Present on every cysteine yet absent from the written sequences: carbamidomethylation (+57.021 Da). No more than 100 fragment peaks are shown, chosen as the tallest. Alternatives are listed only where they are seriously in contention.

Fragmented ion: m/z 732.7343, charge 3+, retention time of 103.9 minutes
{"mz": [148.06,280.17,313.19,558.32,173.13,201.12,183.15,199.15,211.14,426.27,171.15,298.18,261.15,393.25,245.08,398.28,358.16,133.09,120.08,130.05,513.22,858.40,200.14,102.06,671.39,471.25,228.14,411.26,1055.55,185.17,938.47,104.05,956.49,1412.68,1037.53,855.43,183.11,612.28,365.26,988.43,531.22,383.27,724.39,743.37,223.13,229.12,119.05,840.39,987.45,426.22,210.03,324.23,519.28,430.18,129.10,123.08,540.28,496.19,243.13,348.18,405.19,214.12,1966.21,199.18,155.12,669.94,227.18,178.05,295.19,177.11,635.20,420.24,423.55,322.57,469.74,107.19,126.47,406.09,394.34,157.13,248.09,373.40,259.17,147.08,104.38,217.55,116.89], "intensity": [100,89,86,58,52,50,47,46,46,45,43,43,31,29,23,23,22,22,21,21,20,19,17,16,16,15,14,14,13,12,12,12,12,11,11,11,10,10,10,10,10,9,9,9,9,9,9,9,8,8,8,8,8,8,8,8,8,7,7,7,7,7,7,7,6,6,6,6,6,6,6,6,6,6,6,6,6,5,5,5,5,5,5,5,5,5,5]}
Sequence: VVNIPNSMTVLDELLPISIE
Reliability: very strong
Modified residues: none | Elemental formula: C98H166N22O32S | Error: +2.3 ppm | Bond coverage: 13 of 19 | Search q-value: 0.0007 | From protein: UDP-glucose 4,6-dehydratase (AXG93_4666s1170, A0A176W4M3) | Position in protein: 572-591 | Protein's organism: Marchantia polymorpha | Neutral mass: 2195.181 Da
Identified fragments:
y1	148.06
y2	261.15
y3	348.18
y5	558.32
y6	671.39
b2	199.15
b3	313.19
b4	426.27
b7	724.39
b8	855.43
b9	956.49
b10	1055.55
b13	1412.68
y1-H2O	130.05
y2-H2O	243.13
b9-H2O	938.47
b10-H2O	1037.53
a2	171.15
a4	398.28
internal PIS-H2O	280.17
internal PIS	298.18
internal LLP	324.23
internal LDE	358.16
internal LPIS	411.26
internal PNSM	430.18
internal LDEL	471.25
internal PNSMT	531.22
imm E	102.06
imm M	104.05

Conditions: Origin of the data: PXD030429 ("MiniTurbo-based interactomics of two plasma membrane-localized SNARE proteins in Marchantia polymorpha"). The origin of the sample is Marchantia polymorpha. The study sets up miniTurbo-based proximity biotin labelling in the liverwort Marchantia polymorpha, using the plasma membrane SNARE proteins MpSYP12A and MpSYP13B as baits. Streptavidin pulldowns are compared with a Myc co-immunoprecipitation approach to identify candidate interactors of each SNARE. The enzyme used for digestion was trypsin. Peptides were fragmented with HCD and the spectra were recorded on Q Exactive.